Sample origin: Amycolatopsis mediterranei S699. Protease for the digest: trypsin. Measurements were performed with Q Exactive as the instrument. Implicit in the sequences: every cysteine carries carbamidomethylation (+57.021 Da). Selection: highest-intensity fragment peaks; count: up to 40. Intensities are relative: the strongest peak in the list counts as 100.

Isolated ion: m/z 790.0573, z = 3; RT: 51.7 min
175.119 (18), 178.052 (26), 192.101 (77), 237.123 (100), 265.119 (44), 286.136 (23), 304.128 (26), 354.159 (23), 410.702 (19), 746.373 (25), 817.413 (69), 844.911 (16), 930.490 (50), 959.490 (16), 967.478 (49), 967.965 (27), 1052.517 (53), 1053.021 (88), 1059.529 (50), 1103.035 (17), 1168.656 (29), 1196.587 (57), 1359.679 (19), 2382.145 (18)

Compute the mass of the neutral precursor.
2367.150 Da, the result of (m/z minus 1.00728) times 3.

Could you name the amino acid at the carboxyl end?
R, arginine.

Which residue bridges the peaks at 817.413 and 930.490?
The difference is 113.077, which corresponds to leucine or isoleucine (L/I), residue mass 113.084.

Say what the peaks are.
* 175.119 = y1
* 237.123 = a2
* 265.119 = b2
* 286.136 = GLD internal
* 304.128 = b3-18
* 746.373 = y6
* 817.413 = y7
* 844.911 = y14-17^2
* 930.490 = y8
* 967.478 = y16^2
* 967.965 = b17-17^2
* 1052.517 = y18^2
* 1053.021 = y18^2 M+1
* 1059.529 = y9
* 1103.035 = y19^2
* 1196.587 = y10
* 1359.679 = y11

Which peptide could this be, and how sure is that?
YTGLDLQFAYHEIASQNLER
Match probability: 0.99
Runners-up: -

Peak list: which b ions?
b2.